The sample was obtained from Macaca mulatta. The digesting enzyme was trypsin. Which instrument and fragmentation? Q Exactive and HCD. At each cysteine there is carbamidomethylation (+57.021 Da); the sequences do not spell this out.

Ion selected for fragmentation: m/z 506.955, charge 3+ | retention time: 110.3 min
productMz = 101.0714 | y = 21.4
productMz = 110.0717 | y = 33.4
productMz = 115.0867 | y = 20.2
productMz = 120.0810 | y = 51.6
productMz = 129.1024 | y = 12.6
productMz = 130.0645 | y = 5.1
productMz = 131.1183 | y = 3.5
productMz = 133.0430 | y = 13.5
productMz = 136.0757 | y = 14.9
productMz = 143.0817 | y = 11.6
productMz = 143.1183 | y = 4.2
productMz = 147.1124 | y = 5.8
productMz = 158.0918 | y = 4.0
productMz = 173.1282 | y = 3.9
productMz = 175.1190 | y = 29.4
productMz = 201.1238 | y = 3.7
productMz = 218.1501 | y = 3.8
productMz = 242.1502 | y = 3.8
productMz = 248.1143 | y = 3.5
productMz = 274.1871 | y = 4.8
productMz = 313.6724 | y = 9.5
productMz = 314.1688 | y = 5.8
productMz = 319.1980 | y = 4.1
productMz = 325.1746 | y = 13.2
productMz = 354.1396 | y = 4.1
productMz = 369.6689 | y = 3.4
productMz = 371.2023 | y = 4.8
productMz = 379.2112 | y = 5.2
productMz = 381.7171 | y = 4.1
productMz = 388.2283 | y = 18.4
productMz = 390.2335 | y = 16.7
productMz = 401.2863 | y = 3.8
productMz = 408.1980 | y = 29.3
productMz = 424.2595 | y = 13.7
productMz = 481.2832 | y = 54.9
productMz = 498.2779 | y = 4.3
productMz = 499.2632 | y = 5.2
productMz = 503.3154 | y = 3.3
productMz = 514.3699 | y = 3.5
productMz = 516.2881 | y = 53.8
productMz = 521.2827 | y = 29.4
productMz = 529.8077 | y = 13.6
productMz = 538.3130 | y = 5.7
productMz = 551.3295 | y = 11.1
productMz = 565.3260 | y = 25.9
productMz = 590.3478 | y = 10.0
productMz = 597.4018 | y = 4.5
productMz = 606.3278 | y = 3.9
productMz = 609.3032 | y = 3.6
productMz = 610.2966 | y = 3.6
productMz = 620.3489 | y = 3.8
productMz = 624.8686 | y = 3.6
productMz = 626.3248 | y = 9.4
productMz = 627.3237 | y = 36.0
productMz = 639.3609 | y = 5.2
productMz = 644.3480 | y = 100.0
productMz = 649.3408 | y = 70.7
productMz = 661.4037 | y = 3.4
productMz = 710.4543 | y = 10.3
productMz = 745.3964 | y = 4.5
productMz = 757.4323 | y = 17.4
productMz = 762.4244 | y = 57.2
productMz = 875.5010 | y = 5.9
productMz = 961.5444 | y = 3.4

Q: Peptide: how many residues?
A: 12 residues in total.

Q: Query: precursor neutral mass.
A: Result 1517.843 Da; calc: (m/z − 1.00728) × 3.

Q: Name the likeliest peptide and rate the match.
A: (carb)-VQHIQLLQQNVR 85%

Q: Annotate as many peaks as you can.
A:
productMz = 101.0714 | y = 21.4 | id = imm(Q)
productMz = 110.0717 | y = 33.4 | id = imm(H)
productMz = 115.0867 | y = 20.2 | id = a1
productMz = 120.0810 | y = 51.6 | id = none
productMz = 129.1024 | y = 12.6 | id = none
productMz = 130.0645 | y = 5.1 | id = none
productMz = 131.1183 | y = 3.5 | id = none
productMz = 133.0430 | y = 13.5 | id = none
productMz = 136.0757 | y = 14.9 | id = none
productMz = 143.0817 | y = 11.6 | id = b1
productMz = 143.1183 | y = 4.2 | id = none
productMz = 147.1124 | y = 5.8 | id = none
productMz = 158.0918 | y = 4.0 | id = y1-NH3
productMz = 173.1282 | y = 3.9 | id = none
productMz = 175.1190 | y = 29.4 | id = y1
productMz = 201.1238 | y = 3.7 | id = none
productMz = 218.1501 | y = 3.8 | id = none
productMz = 242.1502 | y = 3.8 | id = internal IQ
productMz = 248.1143 | y = 3.5 | id = none
productMz = 274.1871 | y = 4.8 | id = y2
productMz = 313.6724 | y = 9.5 | id = none
productMz = 314.1688 | y = 5.8 | id = none
productMz = 319.1980 | y = 4.1 | id = none
productMz = 325.1746 | y = 13.2 | id = b5++
productMz = 354.1396 | y = 4.1 | id = none
productMz = 369.6689 | y = 3.4 | id = none
productMz = 371.2023 | y = 4.8 | id = y3-NH3
productMz = 379.2112 | y = 5.2 | id = internal QHI
productMz = 381.7171 | y = 4.1 | id = b6++
productMz = 388.2283 | y = 18.4 | id = y3
productMz = 390.2335 | y = 16.7 | id = none
productMz = 401.2863 | y = 3.8 | id = none
productMz = 408.1980 | y = 29.3 | id = b3
productMz = 424.2595 | y = 13.7 | id = none
productMz = 481.2832 | y = 54.9 | id = none
productMz = 498.2779 | y = 4.3 | id = y4-H2O
productMz = 499.2632 | y = 5.2 | id = y4-NH3
productMz = 503.3154 | y = 3.3 | id = none
productMz = 514.3699 | y = 3.5 | id = none
productMz = 516.2881 | y = 53.8 | id = y4
productMz = 521.2827 | y = 29.4 | id = b4
productMz = 529.8077 | y = 13.6 | id = none
productMz = 538.3130 | y = 5.7 | id = none
productMz = 551.3295 | y = 11.1 | id = none
productMz = 565.3260 | y = 25.9 | id = none
productMz = 590.3478 | y = 10.0 | id = none
productMz = 597.4018 | y = 4.5 | id = none
productMz = 606.3278 | y = 3.9 | id = none
productMz = 609.3032 | y = 3.6 | id = none
productMz = 610.2966 | y = 3.6 | id = none
productMz = 620.3489 | y = 3.8 | id = none
productMz = 624.8686 | y = 3.6 | id = y10++
productMz = 626.3248 | y = 9.4 | id = none
productMz = 627.3237 | y = 36.0 | id = y5-NH3
productMz = 639.3609 | y = 5.2 | id = none
productMz = 644.3480 | y = 100.0 | id = y5
productMz = 649.3408 | y = 70.7 | id = b5
productMz = 661.4037 | y = 3.4 | id = none
productMz = 710.4543 | y = 10.3 | id = none
productMz = 745.3964 | y = 4.5 | id = b6-NH3
productMz = 757.4323 | y = 17.4 | id = y6
productMz = 762.4244 | y = 57.2 | id = b6
productMz = 875.5010 | y = 5.9 | id = b7
productMz = 961.5444 | y = 3.4 | id = none

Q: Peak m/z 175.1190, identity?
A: The signal at m/z 175.1190 corresponds to y1, namely the last residue (R), charge 1+.